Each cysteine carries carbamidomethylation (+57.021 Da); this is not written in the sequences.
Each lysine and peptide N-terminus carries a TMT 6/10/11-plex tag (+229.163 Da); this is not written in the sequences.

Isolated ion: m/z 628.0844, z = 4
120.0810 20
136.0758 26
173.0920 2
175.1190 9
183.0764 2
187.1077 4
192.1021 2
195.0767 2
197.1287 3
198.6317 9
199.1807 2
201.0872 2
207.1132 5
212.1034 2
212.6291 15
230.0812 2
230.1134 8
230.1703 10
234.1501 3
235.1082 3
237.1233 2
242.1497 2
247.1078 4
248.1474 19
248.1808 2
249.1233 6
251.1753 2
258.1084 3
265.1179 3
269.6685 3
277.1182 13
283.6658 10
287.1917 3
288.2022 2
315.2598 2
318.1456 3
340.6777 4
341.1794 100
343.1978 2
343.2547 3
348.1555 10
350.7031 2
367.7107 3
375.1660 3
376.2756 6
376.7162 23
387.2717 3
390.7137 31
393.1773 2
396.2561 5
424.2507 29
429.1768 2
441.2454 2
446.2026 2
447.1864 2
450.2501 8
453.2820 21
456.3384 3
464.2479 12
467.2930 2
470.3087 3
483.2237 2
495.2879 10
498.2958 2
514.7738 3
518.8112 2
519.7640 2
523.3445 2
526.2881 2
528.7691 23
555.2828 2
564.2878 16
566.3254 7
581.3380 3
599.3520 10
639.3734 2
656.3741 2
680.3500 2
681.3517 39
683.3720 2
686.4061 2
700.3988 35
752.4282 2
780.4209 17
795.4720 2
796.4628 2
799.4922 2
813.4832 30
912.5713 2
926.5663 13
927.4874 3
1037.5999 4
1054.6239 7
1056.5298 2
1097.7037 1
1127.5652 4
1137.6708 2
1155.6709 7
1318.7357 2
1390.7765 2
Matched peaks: Imm-F at 120.0810 | Imm-Y at 136.0758 | int EA-CO at 173.0920 | y1 at 175.1190 | int EA-H2O at 183.0764 | int EA at 201.0872 | int AY-CO at 207.1132 | int TQ-H2O at 212.1034 | b2++ at 212.6291 | int TQ at 230.1134 | whole tag at 230.1703 | int AY at 235.1082 | int YT-CO at 237.1233 | int QL at 242.1497 | int YT-H2O at 247.1078 | b3++ at 248.1474 | int FE-CO at 249.1233 | int AAD at 258.1084 | int YT at 265.1179 | int FE at 277.1182 | b4++ at 283.6658 | b1 at 287.1917 | y2 at 288.2022 | b5++ at 341.1794 | int TQL at 343.1978 | int FEA at 348.1555 | int YTQ-H2O at 375.1660 | y3 at 387.2717 | b6++ at 390.7137 | int YTQ at 393.1773 | a2 at 396.2561 | b2 at 424.2507 | b7++ at 464.2479 | a3 at 467.2930 | y4-CH4SO at 470.3087 | b3 at 495.2879 | b8-H2O++ at 519.7640 | b8++ at 528.7691 | b9-H2O++ at 555.2828 | b9++ at 564.2878 | b4 at 566.3254 | y5-CH4SO at 599.3520 | b5 at 681.3517 | y6-CH4SO at 700.3988 | a6 at 752.4282 | b6 at 780.4209 | y7-CH4SO at 813.4832 | y8-CH4SO at 926.5663 | b7 at 927.4874 | y9-CH4SO at 1054.6239 | b8 at 1056.5298 | b9 at 1127.5652 | y10-CH4SO at 1155.6709 | y11-CH4SO at 1318.7357
First choice: GHAADVFEAYTQLLTEM(ox)VLR
Match probability: 0.90
PTMs: oxidation on M17
Mass error: +7.9 ppm
Bond coverage: 12 of 19
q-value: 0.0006
From protein: E3 ubiquitin-protein ligase UBR4 (UBR4, Q5T4S7)
Protein positions: 3147-3166
Species: Homo sapiens
Residues the ladder does not order: Y10-M17

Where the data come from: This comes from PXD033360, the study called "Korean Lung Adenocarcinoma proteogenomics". Sampled organism(s): Homo sapiens. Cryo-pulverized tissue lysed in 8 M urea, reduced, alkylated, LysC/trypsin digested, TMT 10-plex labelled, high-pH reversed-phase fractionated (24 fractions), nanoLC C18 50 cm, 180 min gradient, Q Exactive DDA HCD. Experimental condition: material: lung tissue; clinical group: never-smoker lung adenocarcinoma without EGFR or ALK alteration; extract: tryptic peptides, high-pH reversed-phase fraction, global proteome; fraction: 15. Protease for the digest: trypsin. Acquired on Q Exactive with HCD.